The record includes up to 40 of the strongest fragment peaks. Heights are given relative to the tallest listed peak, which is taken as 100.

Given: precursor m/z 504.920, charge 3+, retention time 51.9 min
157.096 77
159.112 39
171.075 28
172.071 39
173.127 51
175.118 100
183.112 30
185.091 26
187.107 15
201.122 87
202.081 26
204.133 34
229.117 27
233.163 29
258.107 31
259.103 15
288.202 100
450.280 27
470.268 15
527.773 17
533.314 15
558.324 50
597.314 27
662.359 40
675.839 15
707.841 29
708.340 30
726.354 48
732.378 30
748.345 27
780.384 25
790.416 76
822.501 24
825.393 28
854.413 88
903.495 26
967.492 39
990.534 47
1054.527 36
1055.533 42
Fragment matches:
  175.118 y1 +R
  450.280 y3 +FK
  597.314 y4 +M[+15.9949]
  726.354 y5 +E
  854.413 y6 +Q
  967.492 y7 +I
  1054.527 y8 +S
  527.773 y8++
  157.096 b2 +VG
  533.314 y4-CH4SO
  662.359 y5-CH4SO
  708.340 y5-H2O
  790.416 y6-CH4SO
  903.495 y7-CH4SO
  990.534 y8-CH4SO
  259.103 internal GNS
  1055.533 y8 M+1
Peptide call: VGNSTSIQEM[+15.9949]FKR (confident, 99%)
Modified residues: oxidation on M10; Formula: C63H105N19O22S; Bond coverage: 8 of 12; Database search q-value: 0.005; Specificity: one end was not made by the enzyme; Residues whose order the peaks leave open: V1-G2, N3-T5, F11-K12

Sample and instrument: Cleavage enzyme: trypsin. The data come from Q Exactive.